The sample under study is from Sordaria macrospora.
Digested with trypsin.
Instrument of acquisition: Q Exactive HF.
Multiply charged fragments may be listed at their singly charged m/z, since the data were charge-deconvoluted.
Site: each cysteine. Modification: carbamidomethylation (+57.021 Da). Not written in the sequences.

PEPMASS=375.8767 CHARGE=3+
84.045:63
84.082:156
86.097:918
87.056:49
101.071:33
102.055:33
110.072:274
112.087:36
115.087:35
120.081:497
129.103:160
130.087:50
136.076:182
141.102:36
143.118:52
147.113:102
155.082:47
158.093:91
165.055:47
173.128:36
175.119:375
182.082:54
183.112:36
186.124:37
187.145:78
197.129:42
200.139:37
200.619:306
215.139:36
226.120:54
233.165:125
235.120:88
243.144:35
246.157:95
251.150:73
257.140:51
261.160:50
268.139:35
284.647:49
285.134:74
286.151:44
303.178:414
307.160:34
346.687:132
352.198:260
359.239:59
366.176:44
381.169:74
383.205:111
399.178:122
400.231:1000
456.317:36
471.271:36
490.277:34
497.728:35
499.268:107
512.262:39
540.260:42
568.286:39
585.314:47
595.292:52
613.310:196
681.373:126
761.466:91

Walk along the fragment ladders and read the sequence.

Since the precursor at m/z 375.8767 has charge 3+, its neutral mass is 1124.608 Da.

y fragments, read from the C-terminus, starting with one water and one proton (19.018):
y1 175.119: +156.101 = R
y2 246.157: +71.038 = A
y3 303.178: +57.021 = G
y4 400.231: +97.053 = P
Last y ion to MH+: 725.38 = unidentified residues

Beginning at a proton (1.007), read the b ions from the N-terminus:
b2 215.139: +214.132 = perhaps L/I + T (order unknown)
b3 352.198: +137.059 = H
b4 499.268: +147.070 = F
b5 613.310: +114.042 = N

Across the two ladders, b 613.310 to the complement of y 400.231: 113.08 = L/I

Reading, N- to C-terminus: [214.132]HFNLPGAR (unresolved stretches are given as masses). L is written for L/I.

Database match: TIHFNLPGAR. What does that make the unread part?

TI accounts for the 214.132 gap (calc. 214.132).
Calculated mass 1124.609 Da; observed 1124.608 Da.

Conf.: near certain
Peak annotations: imm. L/I (86.097) | imm. N (87.056) | imm. H (110.072) | imm. R-NH3 (112.087) | imm. F (120.081) | PG internal (155.082) | y1-NH3 (158.093) | y1 (175.119) | a2 (187.145) | b2-H2O (197.129) | y4^2 (200.619) | b2 (215.139) | PGA internal (226.120) | y2 (246.157) | IH internal (251.150) | HF-CO internal (257.140) | HF internal (285.134) | y3-NH3 (286.151) | y3 (303.178) | b5^2 (307.160) | b3 (352.198) | y4-NH3 (383.205) | HFN internal (399.178) | y4 (400.231) | a4 (471.271) | b4 (499.268) | IHFN internal (512.262) | a5 (585.314) | b5 (613.310)